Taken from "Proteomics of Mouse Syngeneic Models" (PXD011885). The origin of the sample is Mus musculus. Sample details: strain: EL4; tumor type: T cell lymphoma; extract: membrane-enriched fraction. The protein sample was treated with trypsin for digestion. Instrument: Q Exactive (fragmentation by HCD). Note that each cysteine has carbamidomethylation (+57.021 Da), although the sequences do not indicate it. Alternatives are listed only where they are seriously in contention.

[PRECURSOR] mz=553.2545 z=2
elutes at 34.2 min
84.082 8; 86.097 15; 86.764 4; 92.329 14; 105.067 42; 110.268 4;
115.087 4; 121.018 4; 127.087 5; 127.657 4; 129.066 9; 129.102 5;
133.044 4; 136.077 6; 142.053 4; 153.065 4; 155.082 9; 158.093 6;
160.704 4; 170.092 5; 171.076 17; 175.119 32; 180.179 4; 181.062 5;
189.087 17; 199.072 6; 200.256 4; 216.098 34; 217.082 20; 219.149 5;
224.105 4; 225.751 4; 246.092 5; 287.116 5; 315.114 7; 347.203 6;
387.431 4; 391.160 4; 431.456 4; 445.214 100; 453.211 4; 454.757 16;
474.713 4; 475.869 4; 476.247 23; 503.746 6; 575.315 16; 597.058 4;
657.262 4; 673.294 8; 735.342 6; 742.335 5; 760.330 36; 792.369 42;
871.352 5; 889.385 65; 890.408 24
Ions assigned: 175.12 = y(1) +R | 347.20 = y(3) +TA | 476.25 = y(4) +E | 575.32 = y(5) +V | 735.34 = y(6) +C | 792.37 = y(7) +G | 445.21 = y(8)^2 +P | 217.08 = b(2) +TD | 158.09 = y(1)-17 | 199.07 = b(2)-18 | 189.09 = a(2) | 315.11 = PGC internal | 133.04 = imm. C(cam)
First choice: TDPGCVETAR
Match confidence: 99%
Theoretical neutral mass: 1104.4870 Da
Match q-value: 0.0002
Protein match: GTPase IMAP family member 1 (Gimap1, P70224)
Observed mass: 1104.494 Da
Order not shown by the fragments: T1-D2, T8-A9